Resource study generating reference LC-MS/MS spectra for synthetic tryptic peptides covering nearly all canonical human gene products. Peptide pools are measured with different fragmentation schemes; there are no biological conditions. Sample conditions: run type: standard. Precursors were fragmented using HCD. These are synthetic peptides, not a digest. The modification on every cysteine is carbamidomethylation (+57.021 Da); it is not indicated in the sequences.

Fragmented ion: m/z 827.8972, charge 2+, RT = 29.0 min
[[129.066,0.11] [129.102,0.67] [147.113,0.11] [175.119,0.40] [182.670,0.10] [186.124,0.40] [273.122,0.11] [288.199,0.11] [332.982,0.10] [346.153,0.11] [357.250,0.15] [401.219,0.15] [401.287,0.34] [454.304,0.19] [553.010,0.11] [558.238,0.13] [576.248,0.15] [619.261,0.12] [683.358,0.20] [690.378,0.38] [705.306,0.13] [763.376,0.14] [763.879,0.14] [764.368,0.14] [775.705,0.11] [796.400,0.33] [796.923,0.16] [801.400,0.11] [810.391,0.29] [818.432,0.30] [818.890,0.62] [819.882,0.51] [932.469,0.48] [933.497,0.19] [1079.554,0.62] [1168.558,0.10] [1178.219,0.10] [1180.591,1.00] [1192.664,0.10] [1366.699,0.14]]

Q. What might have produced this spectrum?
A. ECGKTFNQSSDLLR
Assignment confidence: confident

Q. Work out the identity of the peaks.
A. 175.119: y1 | 186.124: int(GK) | 288.199: y2 | 346.153: int(CGK) | 401.287: y3 | 558.238: b5-H2O | 576.248: b5 | 683.358: y12²⁺ | 690.378: y6 | 705.306: b6-H2O | 763.376: y13²⁺ | 763.879: y13²⁺ iso1 | 801.400: y7-NH3 | 818.432: y7 | 818.890: prec-H2O²⁺ | 932.469: y8 | 1079.554: y9 | 1180.591: y10

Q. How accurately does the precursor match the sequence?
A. Since the calculated m/z is 827.8963, the error works out to +1.1 ppm.

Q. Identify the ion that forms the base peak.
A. Peak m/z 1180.591 -> y10: the last 10 residues (TFNQSSDLLR), charge 1+.

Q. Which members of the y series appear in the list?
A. y1, y2, y3, y6, y7, y8, y9, y10, y12 and y13.